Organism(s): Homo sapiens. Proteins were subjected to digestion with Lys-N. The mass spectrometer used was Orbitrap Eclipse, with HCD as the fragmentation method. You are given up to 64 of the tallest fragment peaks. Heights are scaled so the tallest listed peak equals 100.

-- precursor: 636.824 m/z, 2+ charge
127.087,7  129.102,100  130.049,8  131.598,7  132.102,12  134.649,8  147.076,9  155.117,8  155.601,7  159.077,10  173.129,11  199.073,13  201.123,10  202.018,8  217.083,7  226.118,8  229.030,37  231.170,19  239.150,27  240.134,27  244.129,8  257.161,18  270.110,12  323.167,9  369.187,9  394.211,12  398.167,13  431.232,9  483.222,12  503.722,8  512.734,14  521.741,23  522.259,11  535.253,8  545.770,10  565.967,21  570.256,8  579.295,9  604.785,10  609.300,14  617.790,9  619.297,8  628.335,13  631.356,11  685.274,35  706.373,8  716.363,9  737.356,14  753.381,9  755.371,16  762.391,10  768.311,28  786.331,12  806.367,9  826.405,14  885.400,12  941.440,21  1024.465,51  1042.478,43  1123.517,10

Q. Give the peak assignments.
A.
132.102	y1 +L
231.170	y2 +V
257.161	b2 +KQ
755.371	b7
826.405	b8 +A
941.440	b9 +D
1042.478	b10 +T
521.741	b10(2+)
239.150	b2-18
240.134	b2-17
394.211	b4-17
737.356	b7-18
369.187	b7-18(2+)
1024.465	b10-18
512.734	b10-18(2+)
398.167	PGNE internal
570.256	PGNETA internal

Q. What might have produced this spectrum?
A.
- KQPGNETADTVL: 0.99

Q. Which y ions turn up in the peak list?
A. y1 and y2.

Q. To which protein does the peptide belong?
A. Prefoldin subunit 3 (VBP1, P61758), residues 39 to 50.

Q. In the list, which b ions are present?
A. b2, b7, b8, b9 and b10.

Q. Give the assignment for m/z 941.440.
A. The ion b9 accounts for m/z 941.440: the first 9 residues (KQPGNETAD), charge 1+.